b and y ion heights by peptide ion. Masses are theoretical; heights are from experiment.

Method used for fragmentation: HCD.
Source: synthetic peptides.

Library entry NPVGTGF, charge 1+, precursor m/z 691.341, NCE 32
212.103|68 "b2+" / 311.171|100 "b3+" / 368.193|33 "b4+"
469.241|17 "b5+" / 577.298|37 "y6+"

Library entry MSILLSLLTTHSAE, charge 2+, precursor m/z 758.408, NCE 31
148.060|4 "y1+" / 219.080|11 "b2+" / 332.164|28 "b3+"
443.188|15 "y4+" / 445.248|18 "b4+" / 544.236|9 "y5+"
558.332|3 "b5+" / 645.284|15 "y6+" / 758.448|100 "b7+"
871.452|10 "y8+" / 958.484|34 "y9+" / 1071.568|21 "y10+"
1184.652|11 "y11+" / 1297.736|3 "y12+" / 1384.768|2 "y13+"

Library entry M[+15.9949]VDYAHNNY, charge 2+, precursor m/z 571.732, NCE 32
182.081|24 "y1+" / 247.111|58 "b2+" / 296.124|10 "y2+"
362.138|40 "b3+" / 410.167|13 "y3+" / 424.174|4 "b7++"
481.195|4 "b8++" / 525.201|4 "b4+" / 547.226|68 "y4+"
596.238|19 "b5+" / 618.263|43 "y5+" / 733.297|15 "b6+"
781.326|34 "y6+" / 847.340|7 "b7+" / 896.353|100 "y7+"
961.383|10 "b8+" / 995.422|18 "y8+"

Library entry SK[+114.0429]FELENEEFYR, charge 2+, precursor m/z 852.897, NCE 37
175.119|42 "y1+" / 330.177|11 "b2+" / 338.182|9 "y2+"
477.246|10 "b3+" / 485.251|19 "y3+" / 614.293|16 "y4+"
743.336|10 "y5+" / 857.379|34 "y6+" / 986.421|39 "y7+"
1099.505|58 "y8+" / 1228.548|49 "y9+" / 1375.616|100 "y10+"

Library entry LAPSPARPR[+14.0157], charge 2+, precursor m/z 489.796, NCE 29
185.128|4 "b2+" / 189.135|4 "y1+" / 286.187|3 "y2+"
305.693|7 "y5++" / 397.735|100 "y7++" / 433.254|21 "y8++"
610.378|5 "y5+" / 697.410|4 "y6+" / 794.463|11 "y7+"

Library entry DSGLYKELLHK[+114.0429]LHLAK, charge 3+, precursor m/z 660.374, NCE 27
147.113|26 "y1+" / 203.066|11 "b2+" / 218.150|21 "y2+"
260.088|16 "b3+" / 331.234|15 "y3+" / 373.172|16 "b4+"
412.261|4 "y6++" / 468.293|12 "y4+" / 480.791|32 "y7++"
536.235|6 "b5+" / 537.333|8 "y8++" / 578.803|13 "b10++"
581.377|19 "y5+" / 593.875|8 "y9++" / 658.396|15 "y10++"
699.872|25 "b11++" / 722.443|35 "y11++" / 756.414|14 "b12++"
793.373|10 "b7+" / 803.975|100 "y12++" / 823.515|31 "y6+"
824.944|31 "b13++" / 860.517|16 "y13++" / 881.486|36 "b14++"
889.028|48 "y14++" / 906.457|15 "b8+" / 917.005|59 "b15++"
932.544|6 "y15++" / 960.574|17 "y7+" / 1019.541|18 "b9+"
1156.600|4 "b10+"